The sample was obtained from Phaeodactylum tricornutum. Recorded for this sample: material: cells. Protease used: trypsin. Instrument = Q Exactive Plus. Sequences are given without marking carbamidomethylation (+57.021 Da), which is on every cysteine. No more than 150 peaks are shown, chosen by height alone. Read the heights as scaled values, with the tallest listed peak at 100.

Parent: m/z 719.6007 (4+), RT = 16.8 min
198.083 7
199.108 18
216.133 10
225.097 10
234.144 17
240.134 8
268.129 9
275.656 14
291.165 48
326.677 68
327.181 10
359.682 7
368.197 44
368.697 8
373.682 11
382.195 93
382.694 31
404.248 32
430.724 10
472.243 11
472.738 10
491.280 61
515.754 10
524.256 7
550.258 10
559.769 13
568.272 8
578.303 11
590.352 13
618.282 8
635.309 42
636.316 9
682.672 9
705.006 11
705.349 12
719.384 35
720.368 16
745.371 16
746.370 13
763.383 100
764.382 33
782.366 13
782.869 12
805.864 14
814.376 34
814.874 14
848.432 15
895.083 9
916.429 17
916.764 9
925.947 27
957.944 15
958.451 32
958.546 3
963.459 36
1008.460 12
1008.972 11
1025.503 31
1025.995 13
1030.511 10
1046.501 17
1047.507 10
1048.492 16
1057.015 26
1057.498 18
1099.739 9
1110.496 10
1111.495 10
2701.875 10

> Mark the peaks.
y2 +SK	234.144
y3 +G	291.165
y4 +L	404.248
y5 +S	491.280
y6 +V	590.352
y8 +EE	848.432
y9 +D	963.459
y10 +M[Oxidation]	1110.496
y15(2+)	814.376
y18(2+) +SSI	957.944
y19(2+) +T	1008.460
y20(3+) +P	705.006
y26(3+)	916.429
b5	578.303
b7 +GQ	763.383
b7(2+)	382.195
b8(2+) +P	430.724
b11(2+) +TSS	568.272
y2-H2O	216.133
y10-CH4SO	1046.501
y15-NH3(2+)	805.864
y18-CH4SO(2+)	925.947
y20-NH3(2+)	1048.492
b7-H2O	745.371
b7-NH3(2+)	373.682
b9-H2O(2+)	472.243
b9-NH3(2+)	472.738
b10-H2O	1030.511
b10-H2O(2+)	515.754
b11-NH3(2+)	559.769
internal PT	199.108
internal SH	225.097
b7(2+)+i	382.694
b7-H2O+i	746.370
b7+i	764.382
y15(2+)+i	814.874
y26(3+)+i	916.764
y18(2+)+i	958.451
y10-CH4SO+i	1047.507
y10+i	1111.495

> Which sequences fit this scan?
1. KPQSHGQPTSSINTSSKM[Oxidation]DEEVSLGSK: 0.99

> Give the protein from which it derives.
Uncharacterized protein (PTTT1_LOCUS30580, A0A8J9X5B4), residues 188 to 214.

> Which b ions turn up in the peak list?
b5, b7, b8 and b11.